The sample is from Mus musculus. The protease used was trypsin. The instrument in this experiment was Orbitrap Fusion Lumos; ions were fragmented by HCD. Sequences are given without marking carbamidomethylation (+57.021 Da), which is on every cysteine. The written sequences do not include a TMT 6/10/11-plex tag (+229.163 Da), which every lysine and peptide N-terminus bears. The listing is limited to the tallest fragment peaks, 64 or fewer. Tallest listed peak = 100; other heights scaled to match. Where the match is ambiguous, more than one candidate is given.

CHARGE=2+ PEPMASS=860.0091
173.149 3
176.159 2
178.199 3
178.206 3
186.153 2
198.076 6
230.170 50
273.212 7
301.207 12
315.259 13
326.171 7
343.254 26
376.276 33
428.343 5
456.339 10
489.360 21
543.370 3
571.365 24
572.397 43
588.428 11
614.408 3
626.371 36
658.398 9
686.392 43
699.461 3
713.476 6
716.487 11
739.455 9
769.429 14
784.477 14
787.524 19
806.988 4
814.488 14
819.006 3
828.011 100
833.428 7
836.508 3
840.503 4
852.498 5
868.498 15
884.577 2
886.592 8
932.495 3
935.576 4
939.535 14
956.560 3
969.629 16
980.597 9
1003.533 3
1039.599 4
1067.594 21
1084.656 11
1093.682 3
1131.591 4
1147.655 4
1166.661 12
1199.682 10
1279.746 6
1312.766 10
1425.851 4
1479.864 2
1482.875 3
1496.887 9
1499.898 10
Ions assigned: 376.28 [y1 +K], 489.36 [y2 +L], 588.43 [y3 +V], 716.49 [y4 +Q], 787.52 [y5 +A], 886.59 [y6 +V], 343.25 [b1 +L], 456.34 [b2 +I], 571.37 [b3 +D], 686.39 [b4 +D], 833.43 [b5 +M[Oxidation]], 932.50 [b6 +V], 1003.53 [b7 +A], 1131.59 [b8 +Q], 699.46 [y4-17], 969.63 [y7-64], 1084.66 [y8-64], 1199.68 [y9-64], 1312.77 [y10-64], 769.43 [b5-64], 868.50 [b6-64], 939.54 [b7-64], 1067.59 [b8-64], 1166.66 [b9-64], 1279.75 [b10-64], 315.26 [a1], 428.34 [a2], 543.37 [a3], 658.40 [a4], 828.01 [precursor-64^2], 230.17 [tag ion]
Best candidate: LIDDM[Oxidation]VAQVLK - high
Mods: oxidation on M5; Formula: C71[13C]8H137N15[15N]2O22S; Error: -1.0 ppm; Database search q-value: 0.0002; Protein match: Isocitrate dehydrogenase [NADP], mitochondrial (Idh2, P54071); Observed mass: 1718.004 Da; Order not fixed by the main ion series: none
Apparently also in the isolation window: APLDIPVPDPVK (2+, m/z 860.03): 572.40 [y3], 626.37 [b4], 739.46 [b5], 784.48 [y5], 836.51 [b6], 935.58 [b7], 980.60 [y7], 1093.68 [y8], 1147.66 [b9]